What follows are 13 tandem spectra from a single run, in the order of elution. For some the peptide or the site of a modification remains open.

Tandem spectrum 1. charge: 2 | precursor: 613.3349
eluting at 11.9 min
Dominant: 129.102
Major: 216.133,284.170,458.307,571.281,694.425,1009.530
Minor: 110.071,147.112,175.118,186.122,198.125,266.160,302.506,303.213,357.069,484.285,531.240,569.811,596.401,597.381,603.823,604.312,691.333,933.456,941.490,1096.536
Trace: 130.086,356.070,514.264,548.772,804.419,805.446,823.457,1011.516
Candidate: SKGEEPITVHK at M+1
Reliability: 0.99
Also possible: none in contention
Marked peaks:
  129.10 y1-H2O
  1009.53 y9
  216.13 b2
  694.43 y6
  284.17 y2
  604.31 p-NH3^2+
  110.07 immonium H
  147.11 y1
  603.82 p-H2O^2+
  941.49 b9
  484.29 y4
  198.13 b2-H2O
  266.16 y2-H2O
  531.24 b5
  186.12 internal KG
  130.09 y1-NH3
  805.45 y7-H2O
  823.46 y7

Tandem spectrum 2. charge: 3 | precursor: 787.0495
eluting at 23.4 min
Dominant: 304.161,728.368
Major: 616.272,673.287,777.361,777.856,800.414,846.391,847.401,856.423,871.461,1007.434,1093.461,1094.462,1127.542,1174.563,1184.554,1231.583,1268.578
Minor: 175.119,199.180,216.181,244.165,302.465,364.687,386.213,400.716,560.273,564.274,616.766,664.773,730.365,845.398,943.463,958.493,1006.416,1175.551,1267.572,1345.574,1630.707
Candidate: RTQETIAASSEGPSSGAPASSPNR at M+1
Reliability: 0.90
Also possible: none in contention
Marked peaks:
  728.37 y7
  856.42 y9
  1231.58 b12
  1174.56 b11
  871.46 b8
  800.41 b7
  1127.54 y12
  1184.55 y13
  943.46 y10
  364.69 y7^2+
  175.12 y1
  386.21 b3
  560.27 y5
  958.49 b9
  564.27 y12^2+
  400.72 b7^2+

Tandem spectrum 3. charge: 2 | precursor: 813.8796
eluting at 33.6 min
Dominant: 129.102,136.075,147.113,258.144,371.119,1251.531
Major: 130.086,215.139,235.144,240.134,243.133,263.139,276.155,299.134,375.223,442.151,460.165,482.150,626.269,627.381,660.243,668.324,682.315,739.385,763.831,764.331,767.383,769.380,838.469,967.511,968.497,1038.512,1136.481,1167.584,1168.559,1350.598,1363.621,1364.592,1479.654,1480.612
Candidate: VYAEC[+57.0215]DRIEDVEK at M+1
Reliability: 0.90
Also possible: none in contention
Marked peaks:
  129.10 y1-H2O
  136.08 immonium Y
  1251.53 b10
  147.11 y1
  258.14 y2-H2O
  235.14 a2
  243.13 internal IE
  215.14 internal IE-CO
  1479.65 b12
  263.14 b2
  130.09 y1-NH3
  1350.60 b11
  1363.62 y11
  375.22 y3
  276.16 y2
  682.32 y11^2+
  626.27 b10^2+

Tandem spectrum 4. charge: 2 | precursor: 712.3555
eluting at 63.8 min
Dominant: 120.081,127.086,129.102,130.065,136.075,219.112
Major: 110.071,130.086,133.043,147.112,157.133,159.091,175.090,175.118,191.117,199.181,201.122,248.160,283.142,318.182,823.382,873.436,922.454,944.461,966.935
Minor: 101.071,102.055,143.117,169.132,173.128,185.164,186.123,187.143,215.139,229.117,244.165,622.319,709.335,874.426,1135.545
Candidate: WTNVVNGWQYR at M+1
Reliability: 0.70
Also possible: none in contention
Marked peaks:
  136.08 immonium Y
  175.12 y1
  159.09 immonium W
  823.38 y6
  922.45 y7
  101.07 immonium Q
  1135.55 y9
  709.34 y5

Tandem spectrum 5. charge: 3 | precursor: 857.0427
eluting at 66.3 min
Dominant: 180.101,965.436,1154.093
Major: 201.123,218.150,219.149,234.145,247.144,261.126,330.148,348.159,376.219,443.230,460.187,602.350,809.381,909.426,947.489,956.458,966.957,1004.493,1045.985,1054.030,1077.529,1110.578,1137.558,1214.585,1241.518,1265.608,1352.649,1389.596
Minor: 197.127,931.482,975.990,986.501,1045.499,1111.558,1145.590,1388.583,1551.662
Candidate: TGM[+15.9949]TAC[+57.0215]PPLAYFTSEDGHYSMSK at M+2
Reliability: 0.60
Also possible: none in contention
Marked peaks:
  965.44 y17^2+
  348.16 y3-NH3
  1241.52 y11
  234.15 y2
  1389.60 y12 isotope
  460.19 b5-H2O
  1551.66 y13
  1388.58 y12

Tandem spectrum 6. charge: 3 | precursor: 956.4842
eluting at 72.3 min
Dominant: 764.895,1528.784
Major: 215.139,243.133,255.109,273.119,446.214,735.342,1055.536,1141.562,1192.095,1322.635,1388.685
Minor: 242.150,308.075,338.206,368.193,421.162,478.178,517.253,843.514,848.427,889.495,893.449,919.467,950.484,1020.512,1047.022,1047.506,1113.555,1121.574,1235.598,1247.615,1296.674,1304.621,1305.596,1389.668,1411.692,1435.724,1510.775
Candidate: ELLQTGDPVQFQVDSDNHATNIVAVR at M+1
Reliability: 0.90
Also possible: none in contention
Marked peaks:
  1055.54 y19^2+
  243.13 b2
  1192.10 y22^2+
  1141.56 y21^2+
  215.14 a2
  893.45 y16^2+
  1247.62 y23-NH3^2+
  1296.67 y12
  1411.69 y13
  1510.78 y14
  950.48 p-NH3^3+
  843.51 y8
  1047.02 y19-NH3^2+
  338.21 b3-H2O

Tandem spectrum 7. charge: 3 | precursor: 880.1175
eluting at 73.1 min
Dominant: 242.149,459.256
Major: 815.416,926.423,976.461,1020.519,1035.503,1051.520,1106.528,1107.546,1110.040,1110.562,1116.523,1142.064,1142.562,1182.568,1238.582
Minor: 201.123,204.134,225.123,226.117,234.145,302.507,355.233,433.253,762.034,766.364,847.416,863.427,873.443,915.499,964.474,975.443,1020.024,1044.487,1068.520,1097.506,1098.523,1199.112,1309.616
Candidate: LQIPVHVFGPETHMTAIC[+57.0215]AM[+15.9949]ALGK at M+1
Reliability: 0.90
Also possible: none in contention
Marked peaks:
  242.15 b2
  1142.56 y21^2+ isotope
  1142.06 y21^2+
  1051.52 y10
  1182.57 y11
  355.23 b3
  766.36 y7
  204.13 y2
  225.12 b2-NH3
  433.25 internal PVHV

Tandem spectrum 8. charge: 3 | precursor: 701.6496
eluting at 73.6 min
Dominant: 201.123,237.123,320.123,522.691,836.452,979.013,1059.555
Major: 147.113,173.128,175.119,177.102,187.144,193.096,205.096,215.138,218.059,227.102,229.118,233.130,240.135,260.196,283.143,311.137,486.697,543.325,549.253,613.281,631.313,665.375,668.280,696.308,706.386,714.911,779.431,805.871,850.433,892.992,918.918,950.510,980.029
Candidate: GC[+57.0215]LIENGFDPQQYPTGLR and a potassium ion in place of a proton (+37.956 Da), position not fixed by the fragments
Reliability: 0.40
Also possible: none in contention
Marked peaks:
  1059.56 y9
  175.12 y1
  218.06 b2
  543.33 y5
  706.39 y6

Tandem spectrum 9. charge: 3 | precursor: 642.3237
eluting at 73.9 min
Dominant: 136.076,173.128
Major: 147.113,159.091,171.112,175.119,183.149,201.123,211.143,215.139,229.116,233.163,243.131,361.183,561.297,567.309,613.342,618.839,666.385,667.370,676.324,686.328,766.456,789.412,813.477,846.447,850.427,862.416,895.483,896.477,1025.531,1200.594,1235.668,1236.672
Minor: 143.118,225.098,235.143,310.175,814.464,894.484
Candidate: TVTADHVTYFIDSLGER at M+1
Reliability: 0.90
Also possible: none in contention
Marked peaks:
  136.08 immonium Y
  173.13 a2
  676.32 y6
  201.12 b2
  175.12 y1
  561.30 y5
  789.41 y7
  1200.59 y10
  171.11 internal LG
  361.18 y3
  229.12 internal ID
  862.42 y15^2+
  143.12 internal LG-CO

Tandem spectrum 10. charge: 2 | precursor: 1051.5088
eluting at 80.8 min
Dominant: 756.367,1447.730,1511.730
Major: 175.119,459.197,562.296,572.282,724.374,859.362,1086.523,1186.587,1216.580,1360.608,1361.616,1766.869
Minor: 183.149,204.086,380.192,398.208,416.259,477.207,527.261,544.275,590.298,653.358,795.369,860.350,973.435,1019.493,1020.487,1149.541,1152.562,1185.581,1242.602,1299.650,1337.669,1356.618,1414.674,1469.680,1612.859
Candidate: GGGGTFIPPTPFLPGGPDM[+15.9949]NR at M+1
Reliability: 0.75
Also possible: GGGGTFIPPTPFLP[+15.9949]GGPDMNR at M+1 (0.15)
Same sequence; the site is what is uncertain.
Marked peaks, assuming the first:
  1511.73 y14
  756.37 y14^2+
  1447.73 y14-CH4SO
  459.20 b6-H2O
  572.28 b7-H2O
  859.36 y8
  175.12 y1
  724.37 y14-CH4SO^2+
  562.30 a7
  1216.58 y11
  477.21 b6
  590.30 b7
  1414.67 y13
  795.37 y8-CH4SO

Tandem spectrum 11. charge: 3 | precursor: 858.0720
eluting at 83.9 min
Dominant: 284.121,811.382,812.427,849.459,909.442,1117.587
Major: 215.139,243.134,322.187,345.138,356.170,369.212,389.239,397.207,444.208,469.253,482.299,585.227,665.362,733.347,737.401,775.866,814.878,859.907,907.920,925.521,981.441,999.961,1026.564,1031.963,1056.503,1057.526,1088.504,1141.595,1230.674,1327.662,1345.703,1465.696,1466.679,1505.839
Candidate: GPELLTM[+15.9949]W[+15.9949]FGESEANVRDVFDK
Reliability: 0.30
Also possible: none in contention
Marked peaks:
  284.12 b3
  1031.96 y17^2+
  1465.70 y13
  733.35 y13^2+
  1088.50 y18^2+
  397.21 b4
  907.92 y15^2+
  981.44 y16^2+
  999.96 y17-CH4SO^2+
  369.21 a4
  1056.50 y18-CH4SO^2+

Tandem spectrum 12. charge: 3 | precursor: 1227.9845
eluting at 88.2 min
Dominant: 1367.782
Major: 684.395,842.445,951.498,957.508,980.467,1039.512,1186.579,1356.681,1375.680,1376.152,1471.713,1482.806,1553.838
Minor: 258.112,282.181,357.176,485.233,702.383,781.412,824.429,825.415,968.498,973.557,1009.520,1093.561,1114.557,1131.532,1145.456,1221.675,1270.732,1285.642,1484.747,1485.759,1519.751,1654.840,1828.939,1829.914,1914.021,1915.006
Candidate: QVEQPFIPKDPPLDFEFVADPPSISALDLDIVK at M+2
Reliability: 0.90
Also possible: none in contention
Marked peaks:
  1367.78 y13
  684.40 y13^2+
  1482.81 y14
  842.45 b7
  1553.84 y15
  1270.73 y12
  973.56 y9
  825.42 b7-NH3
  357.18 b3
  824.43 b7-H2O
  485.23 b4

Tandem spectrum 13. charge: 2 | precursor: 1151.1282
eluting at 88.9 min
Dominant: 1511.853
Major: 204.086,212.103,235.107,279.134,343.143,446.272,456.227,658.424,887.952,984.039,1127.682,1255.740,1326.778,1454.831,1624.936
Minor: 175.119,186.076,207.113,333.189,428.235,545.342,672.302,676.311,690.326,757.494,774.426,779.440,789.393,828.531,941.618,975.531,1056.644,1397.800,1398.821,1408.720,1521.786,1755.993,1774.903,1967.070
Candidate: SFVPNMIGGAAQADLAVLVISAR at M+1
Reliability: 0.99
Also possible: none in contention
Marked peaks:
  1511.85 y16
  343.14 internal PNM
  1326.78 y13
  984.04 y20^2+
  1624.94 y17
  212.10 internal PN
  1454.83 y15
  1127.68 y11
  1255.74 y12
  456.23 internal PNMI
  235.11 b2
  658.42 y6
  446.27 y4
  333.19 y3
  1056.64 y10
  1967.07 y20
  941.62 y9
  1397.80 y14
  828.53 y8
  545.34 y5
  207.11 a2
  676.31 b6
  757.49 y7
  975.53 y20-NH3^2+
  175.12 y1
  1755.99 y18
  789.39 b7

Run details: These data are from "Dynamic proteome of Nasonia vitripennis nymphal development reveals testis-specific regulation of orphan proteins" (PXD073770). Organism: Nasonia vitripennis. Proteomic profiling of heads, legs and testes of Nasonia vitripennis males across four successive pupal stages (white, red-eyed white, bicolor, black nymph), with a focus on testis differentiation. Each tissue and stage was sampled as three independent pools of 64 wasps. Protein digestion was performed with trypsin. The instrument was Q Exactive HF.